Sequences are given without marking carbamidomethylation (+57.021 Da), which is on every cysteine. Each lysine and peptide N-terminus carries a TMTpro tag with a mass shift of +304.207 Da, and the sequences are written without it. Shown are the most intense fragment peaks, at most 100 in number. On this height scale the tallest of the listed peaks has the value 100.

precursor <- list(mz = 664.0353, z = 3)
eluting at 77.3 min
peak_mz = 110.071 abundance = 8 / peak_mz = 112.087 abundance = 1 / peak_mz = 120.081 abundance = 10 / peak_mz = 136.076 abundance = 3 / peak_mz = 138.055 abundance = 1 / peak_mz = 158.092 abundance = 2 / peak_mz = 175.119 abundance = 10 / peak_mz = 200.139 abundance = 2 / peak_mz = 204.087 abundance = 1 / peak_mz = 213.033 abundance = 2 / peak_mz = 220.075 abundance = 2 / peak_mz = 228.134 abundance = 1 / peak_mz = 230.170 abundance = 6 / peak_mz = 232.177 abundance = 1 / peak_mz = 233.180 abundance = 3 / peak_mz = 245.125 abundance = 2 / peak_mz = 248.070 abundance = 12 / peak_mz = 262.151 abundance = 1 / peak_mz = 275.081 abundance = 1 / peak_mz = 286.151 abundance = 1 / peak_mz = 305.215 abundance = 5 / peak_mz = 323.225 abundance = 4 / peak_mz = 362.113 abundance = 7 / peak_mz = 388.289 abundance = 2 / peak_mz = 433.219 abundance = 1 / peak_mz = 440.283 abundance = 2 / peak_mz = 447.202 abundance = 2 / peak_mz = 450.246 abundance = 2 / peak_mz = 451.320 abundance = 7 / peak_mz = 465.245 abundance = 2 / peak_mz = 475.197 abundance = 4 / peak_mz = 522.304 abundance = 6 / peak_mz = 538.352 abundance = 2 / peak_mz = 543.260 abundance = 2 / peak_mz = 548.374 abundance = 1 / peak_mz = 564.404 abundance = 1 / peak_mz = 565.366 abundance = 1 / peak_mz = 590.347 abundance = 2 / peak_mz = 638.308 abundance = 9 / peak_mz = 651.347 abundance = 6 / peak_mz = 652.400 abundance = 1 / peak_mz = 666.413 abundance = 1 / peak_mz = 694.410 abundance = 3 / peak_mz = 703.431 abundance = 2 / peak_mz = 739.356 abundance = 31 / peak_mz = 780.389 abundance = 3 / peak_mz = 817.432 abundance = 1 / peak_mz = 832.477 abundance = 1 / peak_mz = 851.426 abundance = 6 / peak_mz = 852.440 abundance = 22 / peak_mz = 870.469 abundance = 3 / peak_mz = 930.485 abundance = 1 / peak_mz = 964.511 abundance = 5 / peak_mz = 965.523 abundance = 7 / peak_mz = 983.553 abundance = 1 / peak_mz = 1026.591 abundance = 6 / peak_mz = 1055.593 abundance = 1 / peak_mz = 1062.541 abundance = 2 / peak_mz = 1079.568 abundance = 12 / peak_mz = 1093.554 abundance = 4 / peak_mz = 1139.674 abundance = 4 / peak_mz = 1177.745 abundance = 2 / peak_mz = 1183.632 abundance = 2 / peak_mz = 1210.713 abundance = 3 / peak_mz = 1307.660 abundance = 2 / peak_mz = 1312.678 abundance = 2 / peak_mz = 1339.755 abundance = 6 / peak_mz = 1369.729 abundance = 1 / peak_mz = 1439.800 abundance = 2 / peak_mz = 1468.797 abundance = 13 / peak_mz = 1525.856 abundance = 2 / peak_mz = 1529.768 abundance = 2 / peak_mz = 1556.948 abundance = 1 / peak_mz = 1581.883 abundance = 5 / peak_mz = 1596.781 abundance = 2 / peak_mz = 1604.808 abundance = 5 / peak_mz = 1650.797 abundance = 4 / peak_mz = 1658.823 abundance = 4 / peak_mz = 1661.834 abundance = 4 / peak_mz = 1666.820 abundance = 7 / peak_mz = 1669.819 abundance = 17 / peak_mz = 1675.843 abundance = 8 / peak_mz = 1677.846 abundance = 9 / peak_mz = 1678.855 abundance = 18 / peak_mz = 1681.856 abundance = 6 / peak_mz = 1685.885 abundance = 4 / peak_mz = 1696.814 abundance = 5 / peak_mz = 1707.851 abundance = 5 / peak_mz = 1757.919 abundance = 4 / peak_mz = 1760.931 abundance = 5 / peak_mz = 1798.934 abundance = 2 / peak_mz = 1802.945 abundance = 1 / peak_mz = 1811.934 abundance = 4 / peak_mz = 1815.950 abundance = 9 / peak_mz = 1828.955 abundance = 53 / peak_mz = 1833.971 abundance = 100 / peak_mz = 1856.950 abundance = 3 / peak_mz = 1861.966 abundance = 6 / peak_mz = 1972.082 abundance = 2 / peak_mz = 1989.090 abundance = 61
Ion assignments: 1468.797 b7, 175.119 y1, 120.081 imm(F), 651.347 y5, 1339.755 b6, 851.426 y7, 1026.591 b3, 522.304 y4, 964.511 y8, 305.215 cleaved tag, 1581.883 b8, 1093.554 y9, 1139.674 b4, 1210.713 b5, 780.389 y6, 1525.856 y10, 158.092 y1-NH3, 245.125 y2-NH3, 465.245 b1, 112.087 imm(R-NH3), 262.151 y2
Peptide: CKEIAEELFSR, 0.99
Mods: only the fixed ones
Chemical formula: C75[13C]14H146N18[15N]4O26S
Calculated mass: 1989.0850 Da
Explained intensity: 16%
Cleavages seen: 10 of 10
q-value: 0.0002
From protein: AMP deaminase 2 (Ampd2, Q02356)
Protein's organism: Rattus norvegicus
Neutral mass: 1989.084 Da
Likely also present: EGVIECSFVQSK, 3+, precursor 664.36. Ions: 451.320 y1, 538.352 y2, 590.347 b3, 666.413 y3, 703.431 b4, 832.477 b5

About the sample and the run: The sample was sourced from Rattus norvegicus. Sample conditions: material: hippocampus; time: young adult (8 weeks old at start); tmt mix: ethanol gavage and water gavage rats; fraction: 3. Proteins were digested with trypsin. Analysis was carried out on Q Exactive HF.